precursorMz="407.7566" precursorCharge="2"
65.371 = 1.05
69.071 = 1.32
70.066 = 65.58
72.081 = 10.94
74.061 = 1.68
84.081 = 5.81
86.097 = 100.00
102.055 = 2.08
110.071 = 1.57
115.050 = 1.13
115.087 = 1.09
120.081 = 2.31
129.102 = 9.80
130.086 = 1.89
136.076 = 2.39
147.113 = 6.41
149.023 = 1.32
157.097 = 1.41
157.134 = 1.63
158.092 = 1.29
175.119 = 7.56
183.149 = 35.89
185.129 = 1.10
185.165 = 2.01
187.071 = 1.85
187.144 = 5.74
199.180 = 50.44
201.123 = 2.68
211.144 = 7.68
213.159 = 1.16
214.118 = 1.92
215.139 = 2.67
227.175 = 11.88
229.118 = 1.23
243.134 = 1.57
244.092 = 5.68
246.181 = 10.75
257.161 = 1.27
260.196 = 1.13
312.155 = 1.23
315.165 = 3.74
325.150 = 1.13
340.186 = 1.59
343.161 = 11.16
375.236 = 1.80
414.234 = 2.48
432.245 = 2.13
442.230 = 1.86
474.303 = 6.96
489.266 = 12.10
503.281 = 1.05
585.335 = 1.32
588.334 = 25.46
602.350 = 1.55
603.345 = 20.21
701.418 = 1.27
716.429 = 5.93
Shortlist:
1. LIVGGEVK	99%
Calculated mass: 813.4960 Da | Protein match: Dihydroorotate dehydrogenase B (NAD(+)), electron transfer subunit (RIL182_01612, C7G818) | Residues: 234-241 | Taxon: Roseburia intestinalis | Observed mass: 813.499 Da | Order not shown by the fragments: G5-E6
Fragment ions:
65.371 = 1.05 ?
69.071 = 1.32 ?
70.066 = 65.58 ?
72.081 = 10.94 Imm-V
74.061 = 1.68 ?
84.081 = 5.81 Imm-K-17
86.097 = 100.00 Imm-L/I
102.055 = 2.08 Imm-E
110.071 = 1.57 ?
115.050 = 1.13 int. GG
115.087 = 1.09 ?
120.081 = 2.31 ?
129.102 = 9.80 y1-18
130.086 = 1.89 y1-17
136.076 = 2.39 ?
147.113 = 6.41 y1
149.023 = 1.32 ?
157.097 = 1.41 int. VG
157.134 = 1.63 ?
158.092 = 1.29 ?
175.119 = 7.56 ?
183.149 = 35.89 ?
185.129 = 1.10 ?
185.165 = 2.01 int. IV-28
187.071 = 1.85 int. GE
187.144 = 5.74 ?
199.180 = 50.44 a2
201.123 = 2.68 int. EV-28
211.144 = 7.68 ?
213.159 = 1.16 int. IV
214.118 = 1.92 int. VGG
215.139 = 2.67 ?
227.175 = 11.88 b2
229.118 = 1.23 int. EV
243.134 = 1.57 ?
244.092 = 5.68 int. GGE
246.181 = 10.75 y2
257.161 = 1.27 ?
260.196 = 1.13 ?
312.155 = 1.23 ?
315.165 = 3.74 ?
325.150 = 1.13 ?
340.186 = 1.59 ?
343.161 = 11.16 int. VGGE
375.236 = 1.80 ?
414.234 = 2.48 y4-18
432.245 = 2.13 y4
442.230 = 1.86 ?
474.303 = 6.96 ?
489.266 = 12.10 y5
503.281 = 1.05 ?
585.335 = 1.32 ?
588.334 = 25.46 y6
602.350 = 1.55 ?
603.345 = 20.21 ?
701.418 = 1.27 y7
716.429 = 5.93 ?

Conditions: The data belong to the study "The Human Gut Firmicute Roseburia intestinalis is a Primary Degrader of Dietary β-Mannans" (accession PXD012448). Sample species: Roseburia intestinalis L1-82. The sample: strain: L1-82; genome: PRJNA30005; medium: YCFA with 0.5% glucose; time: mid-exponential phase. Protein cleavage by trypsin. Acquisition details: instrument Q Exactive, fragmentation HCD.